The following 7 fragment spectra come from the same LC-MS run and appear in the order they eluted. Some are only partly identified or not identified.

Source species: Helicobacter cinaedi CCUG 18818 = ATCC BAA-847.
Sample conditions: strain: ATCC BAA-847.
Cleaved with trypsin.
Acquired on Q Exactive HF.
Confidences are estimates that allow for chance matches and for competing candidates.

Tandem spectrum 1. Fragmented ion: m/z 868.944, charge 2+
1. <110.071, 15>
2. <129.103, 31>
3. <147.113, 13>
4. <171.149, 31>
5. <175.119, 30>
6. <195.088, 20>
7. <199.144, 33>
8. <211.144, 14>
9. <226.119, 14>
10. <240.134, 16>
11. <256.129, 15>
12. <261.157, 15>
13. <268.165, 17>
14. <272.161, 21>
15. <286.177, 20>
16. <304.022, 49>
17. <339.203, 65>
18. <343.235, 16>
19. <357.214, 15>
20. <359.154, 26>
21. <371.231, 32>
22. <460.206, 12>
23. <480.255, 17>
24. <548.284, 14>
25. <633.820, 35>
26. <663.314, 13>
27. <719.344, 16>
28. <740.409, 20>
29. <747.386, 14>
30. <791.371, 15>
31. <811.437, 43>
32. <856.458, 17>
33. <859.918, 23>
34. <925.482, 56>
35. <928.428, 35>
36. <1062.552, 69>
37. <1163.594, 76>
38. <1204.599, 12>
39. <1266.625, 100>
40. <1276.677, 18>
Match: DKDTLTHNAFLAYAR via the M+1 peak - 98%
Chemical formula: C77H118N22O24
Monoisotopic mass: 1734.8689 Da
Matched intensity: 38%
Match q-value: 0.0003
Stretches of unproven order: D1-D3, F10-L11, A12-A14
Ion assignments:
1. <110.071, 15> (H immonium)
2. <129.103, 31> (unknown)
3. <147.113, 13> (unknown)
4. <171.149, 31> (unknown)
5. <175.119, 30> (y1)
6. <195.088, 20> (unknown)
7. <199.144, 33> (unknown)
8. <211.144, 14> (unknown)
9. <226.119, 14> (b2-H2O)
10. <240.134, 16> (unknown)
11. <256.129, 15> (unknown)
12. <261.157, 15> (unknown)
13. <268.165, 17> (unknown)
14. <272.161, 21> (unknown)
15. <286.177, 20> (unknown)
16. <304.022, 49> (unknown)
17. <339.203, 65> (unknown)
18. <343.235, 16> (unknown)
19. <357.214, 15> (unknown)
20. <359.154, 26> (b3)
21. <371.231, 32> (unknown)
22. <460.206, 12> (b4)
23. <480.255, 17> (y4)
24. <548.284, 14> (unknown)
25. <633.820, 35> (unknown)
26. <663.314, 13> (unknown)
27. <719.344, 16> (unknown)
28. <740.409, 20> (y6)
29. <747.386, 14> (unknown)
30. <791.371, 15> (unknown)
31. <811.437, 43> (y7)
32. <856.458, 17> (unknown)
33. <859.918, 23> (precursor-NH3^2)
34. <925.482, 56> (y8)
35. <928.428, 35> (unknown)
36. <1062.552, 69> (y9)
37. <1163.594, 76> (y10)
38. <1204.599, 12> (unknown)
39. <1266.625, 100> (unknown)
40. <1276.677, 18> (y11)

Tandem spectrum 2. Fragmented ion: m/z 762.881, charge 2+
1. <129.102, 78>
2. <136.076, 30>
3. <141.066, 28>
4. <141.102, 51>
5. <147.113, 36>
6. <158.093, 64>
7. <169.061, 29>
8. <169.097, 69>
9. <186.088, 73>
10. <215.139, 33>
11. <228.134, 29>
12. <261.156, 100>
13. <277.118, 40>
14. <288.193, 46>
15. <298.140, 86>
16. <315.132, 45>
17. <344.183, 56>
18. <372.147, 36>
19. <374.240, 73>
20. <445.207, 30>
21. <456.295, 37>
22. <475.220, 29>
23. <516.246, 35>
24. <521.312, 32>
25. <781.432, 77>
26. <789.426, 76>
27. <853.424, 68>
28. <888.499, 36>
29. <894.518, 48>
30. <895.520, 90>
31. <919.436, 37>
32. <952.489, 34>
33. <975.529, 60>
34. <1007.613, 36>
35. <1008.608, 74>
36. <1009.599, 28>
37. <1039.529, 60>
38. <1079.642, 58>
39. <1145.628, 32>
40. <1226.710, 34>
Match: NAEGLSVGM[Oxidation]QFIGGK via the M+1 peak - 99%
Chemical formula: C65H106N18O22S
Monoisotopic mass: 1522.7450 Da
Matched intensity: 48%
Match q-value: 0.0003
Stretches of unproven order: N1-A2, G8-Q10
Ion assignments:
1. <129.102, 78> (y1-H2O)
2. <136.076, 30> (unknown)
3. <141.066, 28> (unknown)
4. <141.102, 51> (unknown)
5. <147.113, 36> (y1)
6. <158.093, 64> (a2)
7. <169.061, 29> (b2-NH3)
8. <169.097, 69> (unknown)
9. <186.088, 73> (b2)
10. <215.139, 33> (unknown)
11. <228.134, 29> (int IGG)
12. <261.156, 100> (y3)
13. <277.118, 40> (unknown)
14. <288.193, 46> (unknown)
15. <298.140, 86> (unknown)
16. <315.132, 45> (b3)
17. <344.183, 56> (unknown)
18. <372.147, 36> (b4)
19. <374.240, 73> (y4)
20. <445.207, 30> (unknown)
21. <456.295, 37> (unknown)
22. <475.220, 29> (unknown)
23. <516.246, 35> (unknown)
24. <521.312, 32> (y5)
25. <781.432, 77> (unknown)
26. <789.426, 76> (y8-CH4SO)
27. <853.424, 68> (y8)
28. <888.499, 36> (y9-CH4SO)
29. <894.518, 48> (unknown)
30. <895.520, 90> (unknown)
31. <919.436, 37> (unknown)
32. <952.489, 34> (y9)
33. <975.529, 60> (y10-CH4SO)
34. <1007.613, 36> (unknown)
35. <1008.608, 74> (unknown)
36. <1009.599, 28> (unknown)
37. <1039.529, 60> (y10)
38. <1079.642, 58> (unknown)
39. <1145.628, 32> (y12-CH4SO)
40. <1226.710, 34> (unknown)

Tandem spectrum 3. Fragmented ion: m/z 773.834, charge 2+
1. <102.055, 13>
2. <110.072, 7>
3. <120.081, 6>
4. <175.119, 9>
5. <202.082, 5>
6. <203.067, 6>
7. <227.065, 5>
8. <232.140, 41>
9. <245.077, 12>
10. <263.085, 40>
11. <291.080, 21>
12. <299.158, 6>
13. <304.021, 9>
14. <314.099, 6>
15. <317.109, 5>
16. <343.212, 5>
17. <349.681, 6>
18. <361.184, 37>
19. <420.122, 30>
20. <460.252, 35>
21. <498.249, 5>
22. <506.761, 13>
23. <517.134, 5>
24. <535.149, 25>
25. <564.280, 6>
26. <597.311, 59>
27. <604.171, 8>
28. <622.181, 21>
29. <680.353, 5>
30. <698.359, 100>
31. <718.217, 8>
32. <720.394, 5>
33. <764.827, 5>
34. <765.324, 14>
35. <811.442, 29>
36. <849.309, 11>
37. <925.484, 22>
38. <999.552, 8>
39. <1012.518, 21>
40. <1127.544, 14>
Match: C[Pyro-carbamidomethyl]FEDSNITHVEGR - 75%
Ion assignments:
1. <102.055, 13> (E immonium)
2. <110.072, 7> (H immonium)
3. <120.081, 6> (F immonium)
4. <175.119, 9> (y1)
5. <202.082, 5> (int SN)
6. <203.067, 6> (int DS)
7. <227.065, 5> (int ED-H2O)
8. <232.140, 41> (y2)
9. <245.077, 12> (int ED)
10. <263.085, 40> (a2)
11. <291.080, 21> (b2)
12. <299.158, 6> (unknown)
13. <304.021, 9> (unknown)
14. <314.099, 6> (unknown)
15. <317.109, 5> (int DSN)
16. <343.212, 5> (unknown)
17. <349.681, 6> (y6^2)
18. <361.184, 37> (y3)
19. <420.122, 30> (b3)
20. <460.252, 35> (y4)
21. <498.249, 5> (y9-NH3^2)
22. <506.761, 13> (y9^2)
23. <517.134, 5> (b4-H2O)
24. <535.149, 25> (b4)
25. <564.280, 6> (y10^2)
26. <597.311, 59> (y5)
27. <604.171, 8> (b5-H2O)
28. <622.181, 21> (b5)
29. <680.353, 5> (y6-H2O)
30. <698.359, 100> (y6)
31. <718.217, 8> (b6-H2O)
32. <720.394, 5> (unknown)
33. <764.827, 5> (precursor-H2O^2)
34. <765.324, 14> (precursor-NH3^2)
35. <811.442, 29> (y7)
36. <849.309, 11> (b7)
37. <925.484, 22> (y8)
38. <999.552, 8> (unknown)
39. <1012.518, 21> (y9)
40. <1127.544, 14> (y10)

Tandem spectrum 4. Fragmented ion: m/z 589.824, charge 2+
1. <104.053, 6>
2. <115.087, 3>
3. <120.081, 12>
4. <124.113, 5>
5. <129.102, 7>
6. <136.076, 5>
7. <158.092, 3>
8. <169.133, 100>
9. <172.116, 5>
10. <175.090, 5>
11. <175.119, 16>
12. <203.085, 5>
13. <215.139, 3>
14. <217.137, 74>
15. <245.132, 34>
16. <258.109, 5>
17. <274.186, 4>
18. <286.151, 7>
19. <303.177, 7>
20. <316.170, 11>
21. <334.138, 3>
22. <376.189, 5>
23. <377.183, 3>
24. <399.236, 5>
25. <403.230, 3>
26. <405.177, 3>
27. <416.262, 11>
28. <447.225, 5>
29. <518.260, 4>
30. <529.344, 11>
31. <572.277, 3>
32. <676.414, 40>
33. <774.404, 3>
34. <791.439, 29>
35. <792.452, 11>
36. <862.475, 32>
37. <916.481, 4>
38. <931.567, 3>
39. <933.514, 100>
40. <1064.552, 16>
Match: LMAADFLLQR via the M+1 peak - 99%
Chemical formula: C53H88N14O14S
Monoisotopic mass: 1176.6325 Da
Matched intensity: 74%
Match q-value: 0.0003
Stretches of unproven order: none
Ion assignments:
1. <104.053, 6> (M immonium)
2. <115.087, 3> (unknown)
3. <120.081, 12> (F immonium)
4. <124.113, 5> (unknown)
5. <129.102, 7> (unknown)
6. <136.076, 5> (unknown)
7. <158.092, 3> (y1-NH3)
8. <169.133, 100> (unknown)
9. <172.116, 5> (unknown)
10. <175.090, 5> (int MA-CO)
11. <175.119, 16> (y1)
12. <203.085, 5> (int MA)
13. <215.139, 3> (unknown)
14. <217.137, 74> (a2)
15. <245.132, 34> (b2)
16. <258.109, 5> (int AAD)
17. <274.186, 4> (unknown)
18. <286.151, 7> (y2-NH3)
19. <303.177, 7> (y2)
20. <316.170, 11> (b3)
21. <334.138, 3> (int ADF)
22. <376.189, 5> (int DFL)
23. <377.183, 3> (unknown)
24. <399.236, 5> (y3-NH3)
25. <403.230, 3> (unknown)
26. <405.177, 3> (int AADF)
27. <416.262, 11> (y3)
28. <447.225, 5> (int ADFL)
29. <518.260, 4> (unknown)
30. <529.344, 11> (y4)
31. <572.277, 3> (unknown)
32. <676.414, 40> (y5)
33. <774.404, 3> (unknown)
34. <791.439, 29> (y6)
35. <792.452, 11> (unknown)
36. <862.475, 32> (y7)
37. <916.481, 4> (y8-NH3)
38. <931.567, 3> (unknown)
39. <933.514, 100> (y8)
40. <1064.552, 16> (y9)

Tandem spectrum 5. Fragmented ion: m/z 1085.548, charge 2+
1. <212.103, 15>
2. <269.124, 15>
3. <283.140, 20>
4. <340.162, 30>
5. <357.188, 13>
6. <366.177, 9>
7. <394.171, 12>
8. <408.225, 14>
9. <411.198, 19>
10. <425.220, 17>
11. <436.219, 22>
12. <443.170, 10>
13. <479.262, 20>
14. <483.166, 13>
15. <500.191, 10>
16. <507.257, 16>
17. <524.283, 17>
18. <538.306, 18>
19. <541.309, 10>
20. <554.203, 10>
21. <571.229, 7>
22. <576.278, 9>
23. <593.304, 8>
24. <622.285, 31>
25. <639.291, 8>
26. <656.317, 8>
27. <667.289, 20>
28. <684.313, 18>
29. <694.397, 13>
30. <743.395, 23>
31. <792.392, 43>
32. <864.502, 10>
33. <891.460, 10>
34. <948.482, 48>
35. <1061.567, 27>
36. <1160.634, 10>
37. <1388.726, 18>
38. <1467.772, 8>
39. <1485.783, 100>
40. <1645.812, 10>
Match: LAGPNAC[Carbamidomethyl]PPMVIGVGIGGTMEK via the M+1 peak - 90%
Chemical formula: C93H157N25O28S3
Monoisotopic mass: 2168.0792 Da
Matched intensity: 75%
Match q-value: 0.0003
Stretches of unproven order: L1-A6, P9-M10, G15-I16, G17-K22
Ion assignments:
1. <212.103, 15> (int PN)
2. <269.124, 15> (int GPN)
3. <283.140, 20> (int PNA)
4. <340.162, 30> (int AGPN)
5. <357.188, 13> (unknown)
6. <366.177, 9> (unknown)
7. <394.171, 12> (unknown)
8. <408.225, 14> (unknown)
9. <411.198, 19> (unknown)
10. <425.220, 17> (int PPMV)
11. <436.219, 22> (b5-NH3)
12. <443.170, 10> (int PNAC[Carbamidomethyl])
13. <479.262, 20> (unknown)
14. <483.166, 13> (unknown)
15. <500.191, 10> (unknown)
16. <507.257, 16> (b6-NH3)
17. <524.283, 17> (b6)
18. <538.306, 18> (int PPMVI)
19. <541.309, 10> (unknown)
20. <554.203, 10> (unknown)
21. <571.229, 7> (unknown)
22. <576.278, 9> (unknown)
23. <593.304, 8> (unknown)
24. <622.285, 31> (y6)
25. <639.291, 8> (unknown)
26. <656.317, 8> (a7)
27. <667.289, 20> (b7-NH3)
28. <684.313, 18> (b7)
29. <694.397, 13> (unknown)
30. <743.395, 23> (y15^2)
31. <792.392, 43> (y8)
32. <864.502, 10> (unknown)
33. <891.460, 10> (y9)
34. <948.482, 48> (y10)
35. <1061.567, 27> (y11)
36. <1160.634, 10> (y12)
37. <1388.726, 18> (y14)
38. <1467.772, 8> (y15-H2O)
39. <1485.783, 100> (y15)
40. <1645.812, 10> (y16)

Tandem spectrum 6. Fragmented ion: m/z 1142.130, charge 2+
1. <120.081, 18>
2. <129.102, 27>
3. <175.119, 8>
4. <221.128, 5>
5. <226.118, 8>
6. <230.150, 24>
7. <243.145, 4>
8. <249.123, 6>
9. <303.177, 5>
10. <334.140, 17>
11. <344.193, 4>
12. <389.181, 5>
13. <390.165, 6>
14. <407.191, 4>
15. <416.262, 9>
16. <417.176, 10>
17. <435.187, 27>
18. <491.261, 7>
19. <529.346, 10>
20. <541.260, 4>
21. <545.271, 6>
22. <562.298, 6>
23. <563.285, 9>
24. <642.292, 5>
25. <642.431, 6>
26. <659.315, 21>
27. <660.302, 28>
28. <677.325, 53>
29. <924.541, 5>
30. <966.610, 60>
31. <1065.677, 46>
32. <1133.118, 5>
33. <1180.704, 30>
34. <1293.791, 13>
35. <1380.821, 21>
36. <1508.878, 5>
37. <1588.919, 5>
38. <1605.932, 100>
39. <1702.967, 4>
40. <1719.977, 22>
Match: ADFTKNPQSIDVPNLLLLQR via the M+1 peak - 99%
Chemical formula: C102H168N28O31
Monoisotopic mass: 2281.2430 Da
Matched intensity: 92%
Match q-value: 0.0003
Stretches of unproven order: A1-F3, P13-L15
Ion assignments:
1. <120.081, 18> (F immonium)
2. <129.102, 27> (unknown)
3. <175.119, 8> (y1)
4. <221.128, 5> (int FT-CO)
5. <226.118, 8> (int PQ)
6. <230.150, 24> (int TK)
7. <243.145, 4> (int KN)
8. <249.123, 6> (int FT)
9. <303.177, 5> (y2)
10. <334.140, 17> (b3)
11. <344.193, 4> (int TKN)
12. <389.181, 5> (unknown)
13. <390.165, 6> (unknown)
14. <407.191, 4> (a4)
15. <416.262, 9> (y3)
16. <417.176, 10> (b4-H2O)
17. <435.187, 27> (b4)
18. <491.261, 7> (int FTKN)
19. <529.346, 10> (y4)
20. <541.260, 4> (int PQSID)
21. <545.271, 6> (b5-H2O)
22. <562.298, 6> (unknown)
23. <563.285, 9> (b5)
24. <642.292, 5> (unknown)
25. <642.431, 6> (y5)
26. <659.315, 21> (b6-H2O)
27. <660.302, 28> (b6-NH3)
28. <677.325, 53> (b6)
29. <924.541, 5> (y16^2)
30. <966.610, 60> (y8)
31. <1065.677, 46> (y9)
32. <1133.118, 5> (precursor-NH3^2)
33. <1180.704, 30> (y10)
34. <1293.791, 13> (y11)
35. <1380.821, 21> (y12)
36. <1508.878, 5> (y13)
37. <1588.919, 5> (y14-NH3)
38. <1605.932, 100> (y14)
39. <1702.967, 4> (unknown)
40. <1719.977, 22> (y15)

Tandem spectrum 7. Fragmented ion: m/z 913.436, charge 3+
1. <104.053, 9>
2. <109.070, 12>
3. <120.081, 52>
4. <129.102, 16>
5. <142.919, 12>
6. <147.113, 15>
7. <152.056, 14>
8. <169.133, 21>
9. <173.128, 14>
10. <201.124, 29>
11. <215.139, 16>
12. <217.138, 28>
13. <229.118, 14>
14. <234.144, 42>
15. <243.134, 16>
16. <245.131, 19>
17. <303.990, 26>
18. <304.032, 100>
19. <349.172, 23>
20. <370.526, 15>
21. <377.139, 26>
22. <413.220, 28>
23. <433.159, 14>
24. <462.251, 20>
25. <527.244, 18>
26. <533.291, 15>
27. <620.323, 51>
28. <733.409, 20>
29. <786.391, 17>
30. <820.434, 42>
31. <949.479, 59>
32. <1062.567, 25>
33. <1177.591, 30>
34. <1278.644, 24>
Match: LMNDFAGFDFTSLTDIESISALDSK via the M+1 peak - 98%
Chemical formula: C121H185N27O43S
Monoisotopic mass: 2736.2840 Da
Matched intensity: 66%
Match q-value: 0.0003
Stretches of unproven order: L1-M2, N3-L13
Ion assignments:
1. <104.053, 9> (M immonium)
2. <109.070, 12> (unknown)
3. <120.081, 52> (F immonium)
4. <129.102, 16> (y1-H2O)
5. <142.919, 12> (unknown)
6. <147.113, 15> (y1)
7. <152.056, 14> (unknown)
8. <169.133, 21> (unknown)
9. <173.128, 14> (int SL-CO)
10. <201.124, 29> (int SL)
11. <215.139, 16> (int LT)
12. <217.138, 28> (a2)
13. <229.118, 14> (int DI)
14. <234.144, 42> (y2)
15. <243.134, 16> (int IE)
16. <245.131, 19> (b2)
17. <303.990, 26> (unknown)
18. <304.032, 100> (unknown)
19. <349.172, 23> (y3)
20. <370.526, 15> (unknown)
21. <377.139, 26> (unknown)
22. <413.220, 28> (unknown)
23. <433.159, 14> (unknown)
24. <462.251, 20> (y4)
25. <527.244, 18> (unknown)
26. <533.291, 15> (y5)
27. <620.323, 51> (y6)
28. <733.409, 20> (y7)
29. <786.391, 17> (unknown)
30. <820.434, 42> (y8)
31. <949.479, 59> (y9)
32. <1062.567, 25> (y10)
33. <1177.591, 30> (y11)
34. <1278.644, 24> (y12)